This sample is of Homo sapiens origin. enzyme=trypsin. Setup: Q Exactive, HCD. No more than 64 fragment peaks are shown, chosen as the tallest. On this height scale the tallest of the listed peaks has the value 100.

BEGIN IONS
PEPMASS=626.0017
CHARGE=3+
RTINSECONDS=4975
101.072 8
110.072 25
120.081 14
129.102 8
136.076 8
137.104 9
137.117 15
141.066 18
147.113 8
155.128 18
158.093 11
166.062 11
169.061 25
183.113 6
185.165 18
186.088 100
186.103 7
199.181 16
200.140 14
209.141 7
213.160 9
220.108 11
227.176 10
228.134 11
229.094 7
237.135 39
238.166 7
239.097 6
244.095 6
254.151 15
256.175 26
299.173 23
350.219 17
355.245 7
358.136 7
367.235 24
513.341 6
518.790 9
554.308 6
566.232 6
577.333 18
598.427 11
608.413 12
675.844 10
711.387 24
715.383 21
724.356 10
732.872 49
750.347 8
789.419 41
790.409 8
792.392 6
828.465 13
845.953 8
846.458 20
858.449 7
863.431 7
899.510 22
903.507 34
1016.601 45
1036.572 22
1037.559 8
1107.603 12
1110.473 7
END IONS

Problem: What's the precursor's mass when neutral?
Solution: Taking the proton mass 1.00728 off the m/z and then multiplying by 3 gives 1874.983 Da.

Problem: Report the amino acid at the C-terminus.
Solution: K, that is, lysine.

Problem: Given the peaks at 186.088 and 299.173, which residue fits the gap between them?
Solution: Delta = 113.085; match: leucine or isoleucine (L/I) (residue mass 113.084).

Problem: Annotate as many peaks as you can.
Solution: 155.128: y1 +K(+8), 256.175: y2 +T, 355.245: y3 +V, 715.383: y6 +TMQ, 828.465: y7 +I, 899.510: y8 +A, 1036.572: y9 +H, 518.790: y9²⁺, 1107.603: y10 +A, 554.308: y10²⁺, 675.844: y12²⁺ +NE, 732.872: y13²⁺ +N, 789.419: y14²⁺ +L, 845.953: y15²⁺ +L, 186.088: b2 +AN, 299.173: b3 +L, 137.117: y1-H2O, 238.166: y2-H2O, 724.356: y13-NH3²⁺, 169.061: b2-NH3, 158.093: a2, 199.181: int(LL-CO), 200.140: int(NL-CO), 227.176: int(LL), 228.134: int(NL), 229.094: int(NN), 244.095: int(NE), 358.136: int(NNE), 101.072: Imm-Q, 110.072: Imm-H

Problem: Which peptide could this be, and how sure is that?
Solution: ANLLNNEAHAITMQVTK(+8) (0.99)

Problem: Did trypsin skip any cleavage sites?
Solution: No missed cleavages.

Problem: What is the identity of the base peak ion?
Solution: That peak, m/z 186.088, is b2: the first 2 residues (AN), charge 1+.